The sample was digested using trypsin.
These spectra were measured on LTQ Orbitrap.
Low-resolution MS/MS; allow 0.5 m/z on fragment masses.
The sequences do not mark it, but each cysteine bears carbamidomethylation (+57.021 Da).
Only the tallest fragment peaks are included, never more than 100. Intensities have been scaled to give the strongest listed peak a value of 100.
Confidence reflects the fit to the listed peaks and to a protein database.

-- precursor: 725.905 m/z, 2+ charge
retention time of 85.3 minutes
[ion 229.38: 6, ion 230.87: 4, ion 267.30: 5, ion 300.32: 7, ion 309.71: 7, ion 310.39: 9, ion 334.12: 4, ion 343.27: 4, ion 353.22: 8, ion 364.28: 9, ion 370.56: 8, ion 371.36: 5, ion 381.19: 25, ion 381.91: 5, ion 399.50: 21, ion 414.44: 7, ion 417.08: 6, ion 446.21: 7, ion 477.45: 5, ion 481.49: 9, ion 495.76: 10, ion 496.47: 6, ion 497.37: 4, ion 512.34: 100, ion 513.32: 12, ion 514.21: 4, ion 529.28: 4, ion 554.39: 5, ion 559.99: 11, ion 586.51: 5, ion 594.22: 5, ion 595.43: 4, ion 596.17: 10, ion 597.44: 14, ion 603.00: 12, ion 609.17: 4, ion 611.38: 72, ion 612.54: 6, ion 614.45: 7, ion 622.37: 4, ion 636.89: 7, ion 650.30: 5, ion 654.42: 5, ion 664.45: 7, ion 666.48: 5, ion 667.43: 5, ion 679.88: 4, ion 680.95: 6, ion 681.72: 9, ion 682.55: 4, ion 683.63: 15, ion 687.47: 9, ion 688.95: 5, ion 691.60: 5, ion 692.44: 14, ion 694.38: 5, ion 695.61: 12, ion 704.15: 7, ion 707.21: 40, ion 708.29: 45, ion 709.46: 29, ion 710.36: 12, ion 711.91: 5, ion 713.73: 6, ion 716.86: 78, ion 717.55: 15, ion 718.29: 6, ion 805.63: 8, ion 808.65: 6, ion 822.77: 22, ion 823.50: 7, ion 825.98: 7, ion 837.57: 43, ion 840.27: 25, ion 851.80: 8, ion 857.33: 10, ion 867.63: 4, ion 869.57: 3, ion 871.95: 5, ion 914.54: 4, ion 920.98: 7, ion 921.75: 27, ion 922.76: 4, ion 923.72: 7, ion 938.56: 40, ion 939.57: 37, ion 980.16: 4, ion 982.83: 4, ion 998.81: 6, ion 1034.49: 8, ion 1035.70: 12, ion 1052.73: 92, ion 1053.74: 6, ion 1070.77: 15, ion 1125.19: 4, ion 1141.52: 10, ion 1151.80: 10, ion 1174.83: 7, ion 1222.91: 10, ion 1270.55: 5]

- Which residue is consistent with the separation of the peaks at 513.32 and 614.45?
  With a residue mass of 101.05, threonine (T) matches the gap of 101.13.

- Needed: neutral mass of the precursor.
  1449.795 Da, which is the difference m/z − 1.00728 multiplied by 2.

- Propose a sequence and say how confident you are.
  {"LDAVNTLLVMAER[Label:13C(6)]": "confident"}

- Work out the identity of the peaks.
  512.34 y_4; 1052.73 y_9; 716.86 precursor-H2O(2+); 611.38 y_5; 837.57 y_7; 938.56 y_8; 381.19 y_3 or b_4-H2O; 1070.77 b_10; 1035.70 y_9-NH3; 513.32 b_5; 603.00 y_11-H2O(2+); 1151.80 y_10; 1222.91 y_11; 310.39 y_2; 364.28 y_3-NH3; 823.50 b_8-NH3; 614.45 b_6; 300.32 b_3; 612.54 y_5 isotope; 514.21 b_5 isotope